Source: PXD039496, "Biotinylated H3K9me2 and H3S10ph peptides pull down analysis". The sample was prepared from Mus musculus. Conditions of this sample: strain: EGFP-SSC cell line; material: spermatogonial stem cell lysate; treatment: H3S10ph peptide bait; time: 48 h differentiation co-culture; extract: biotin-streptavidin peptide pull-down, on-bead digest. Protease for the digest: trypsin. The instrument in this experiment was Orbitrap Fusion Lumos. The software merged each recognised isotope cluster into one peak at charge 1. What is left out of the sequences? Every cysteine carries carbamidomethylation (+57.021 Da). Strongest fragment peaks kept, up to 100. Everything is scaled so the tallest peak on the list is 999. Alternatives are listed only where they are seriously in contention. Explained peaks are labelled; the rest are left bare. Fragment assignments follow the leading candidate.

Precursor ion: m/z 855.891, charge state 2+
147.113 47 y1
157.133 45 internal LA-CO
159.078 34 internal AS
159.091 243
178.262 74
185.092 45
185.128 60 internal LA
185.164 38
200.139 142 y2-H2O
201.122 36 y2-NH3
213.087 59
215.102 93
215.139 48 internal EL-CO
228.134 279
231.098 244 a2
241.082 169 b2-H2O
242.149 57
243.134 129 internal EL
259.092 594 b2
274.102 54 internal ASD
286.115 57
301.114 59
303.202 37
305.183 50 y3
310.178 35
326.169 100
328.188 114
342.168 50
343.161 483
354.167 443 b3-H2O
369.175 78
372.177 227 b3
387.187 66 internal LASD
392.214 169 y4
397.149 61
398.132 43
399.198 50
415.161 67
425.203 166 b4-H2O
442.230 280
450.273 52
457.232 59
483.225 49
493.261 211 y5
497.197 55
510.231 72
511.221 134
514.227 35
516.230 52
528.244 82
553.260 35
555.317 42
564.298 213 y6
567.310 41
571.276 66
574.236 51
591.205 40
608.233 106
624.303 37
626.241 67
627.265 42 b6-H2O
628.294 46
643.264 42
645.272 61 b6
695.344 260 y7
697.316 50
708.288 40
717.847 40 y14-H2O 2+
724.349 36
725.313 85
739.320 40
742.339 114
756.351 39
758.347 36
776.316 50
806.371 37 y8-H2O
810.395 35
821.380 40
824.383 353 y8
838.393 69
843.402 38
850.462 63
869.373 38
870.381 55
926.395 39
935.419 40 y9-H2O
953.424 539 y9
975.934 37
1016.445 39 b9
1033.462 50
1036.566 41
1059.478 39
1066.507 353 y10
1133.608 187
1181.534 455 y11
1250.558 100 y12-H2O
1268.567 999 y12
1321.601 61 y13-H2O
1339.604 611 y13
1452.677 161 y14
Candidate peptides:
  EELASDLEEMATSSAK, probability 99%
Mods: none; Chemical formula: C69H115N17O31S; Calculated monoisotopic mass: 1709.7666 Da; Share of listed intensity explained: 60%; Cleavages seen: 13 of 15; Protein match: Nucleolar protein 56 (Nop56, Q9D6Z1); Species: Mus musculus; Neutral mass: 1709.767 Da